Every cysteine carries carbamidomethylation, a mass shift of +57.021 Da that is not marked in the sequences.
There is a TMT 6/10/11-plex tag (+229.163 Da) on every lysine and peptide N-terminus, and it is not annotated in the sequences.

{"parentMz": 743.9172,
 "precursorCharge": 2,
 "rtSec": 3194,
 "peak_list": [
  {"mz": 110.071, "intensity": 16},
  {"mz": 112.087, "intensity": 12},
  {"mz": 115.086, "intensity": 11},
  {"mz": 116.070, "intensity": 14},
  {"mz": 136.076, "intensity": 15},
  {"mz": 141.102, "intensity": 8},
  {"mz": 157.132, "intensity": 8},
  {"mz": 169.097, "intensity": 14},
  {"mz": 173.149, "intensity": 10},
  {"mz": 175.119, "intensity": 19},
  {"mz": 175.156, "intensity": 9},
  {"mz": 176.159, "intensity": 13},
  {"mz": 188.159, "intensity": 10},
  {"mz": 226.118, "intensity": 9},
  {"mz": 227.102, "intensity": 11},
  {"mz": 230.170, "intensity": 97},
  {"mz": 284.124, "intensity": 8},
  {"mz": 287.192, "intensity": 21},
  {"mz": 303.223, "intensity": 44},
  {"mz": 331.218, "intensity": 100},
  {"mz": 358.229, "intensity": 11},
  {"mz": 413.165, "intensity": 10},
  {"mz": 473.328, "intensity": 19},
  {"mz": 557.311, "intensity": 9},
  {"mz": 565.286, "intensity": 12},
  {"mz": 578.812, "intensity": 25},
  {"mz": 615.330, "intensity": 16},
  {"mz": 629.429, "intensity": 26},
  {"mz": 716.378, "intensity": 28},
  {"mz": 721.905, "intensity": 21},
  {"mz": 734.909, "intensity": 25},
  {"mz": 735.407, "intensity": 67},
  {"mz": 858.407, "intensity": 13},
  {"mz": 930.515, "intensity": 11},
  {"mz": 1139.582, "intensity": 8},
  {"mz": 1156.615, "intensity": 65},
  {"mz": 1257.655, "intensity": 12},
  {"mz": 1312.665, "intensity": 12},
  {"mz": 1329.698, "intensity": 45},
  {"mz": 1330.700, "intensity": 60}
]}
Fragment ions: 112.087 [imm. R-NH3], 227.102 [internal PE], 230.170 [whole tag], 303.223 [a1+], 331.218 [b1+], 413.165 [internal PEAD], 473.328 [y2+], 557.311 [b3+], 578.812 [y8++], 629.429 [y3+], 734.909 [precursor-H2O++], 735.407 [precursor-NH3++], 858.407 [b6+], 930.515 [y6+], 1139.582 [y8-NH3+], 1156.615 [y8+]
Suggested sequence: TPEADDRPK
Est. probability: 99%
Formula: C58[13C]8H109N15[15N]2O21
Backbone bonds with an ion: 4 of 8
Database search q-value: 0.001
Order not shown by the fragments: P2-E3, A4-D6, P8-K9

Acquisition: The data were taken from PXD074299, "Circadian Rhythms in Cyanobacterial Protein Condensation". The sample comes from Synechococcus elongatus PCC 7942 = FACHB-805. Recorded for this sample: strain: PCC 7942; time: dawn; extract: insoluble pellet fraction. Proteins were proteolysed with trypsin. Spectra were recorded on Orbitrap Fusion Lumos using HCD fragmentation.